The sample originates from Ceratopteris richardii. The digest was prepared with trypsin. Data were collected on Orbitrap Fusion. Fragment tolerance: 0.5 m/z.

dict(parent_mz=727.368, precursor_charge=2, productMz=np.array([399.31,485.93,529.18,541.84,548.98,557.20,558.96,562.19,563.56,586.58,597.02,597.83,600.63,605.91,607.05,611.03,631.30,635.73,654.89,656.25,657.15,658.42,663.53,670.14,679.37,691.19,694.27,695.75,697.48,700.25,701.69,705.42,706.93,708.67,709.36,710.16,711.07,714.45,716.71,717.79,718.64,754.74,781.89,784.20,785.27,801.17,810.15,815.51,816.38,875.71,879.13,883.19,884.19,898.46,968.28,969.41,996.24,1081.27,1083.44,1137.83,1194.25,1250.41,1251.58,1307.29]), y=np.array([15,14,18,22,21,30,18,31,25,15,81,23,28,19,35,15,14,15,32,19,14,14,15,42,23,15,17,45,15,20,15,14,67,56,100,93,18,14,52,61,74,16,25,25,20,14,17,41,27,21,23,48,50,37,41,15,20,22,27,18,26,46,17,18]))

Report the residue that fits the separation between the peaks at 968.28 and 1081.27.
The match is leucine or isoleucine (L/I): gap 112.99, residue mass 113.08.

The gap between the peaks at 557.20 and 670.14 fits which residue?
The match is leucine or isoleucine (L/I): gap 112.94, residue mass 113.08.

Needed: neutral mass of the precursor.
With 1.00728 as the proton mass, (m/z − 1.00728) × 2 = 1452.721 Da.

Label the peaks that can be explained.
ion	m/z
prec-H2O 2+	718.64
b11	1250.41
b6	670.14
y9	968.28
b5	557.20
y7	784.20
y10	1081.27
y6	656.25
b12	1307.29
a5	529.18
b11 13C	1251.58
y9 13C	969.41
b4	485.93

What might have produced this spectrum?
DEQIALQSHDIGK, probability 0.98

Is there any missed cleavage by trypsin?
No missed cleavages.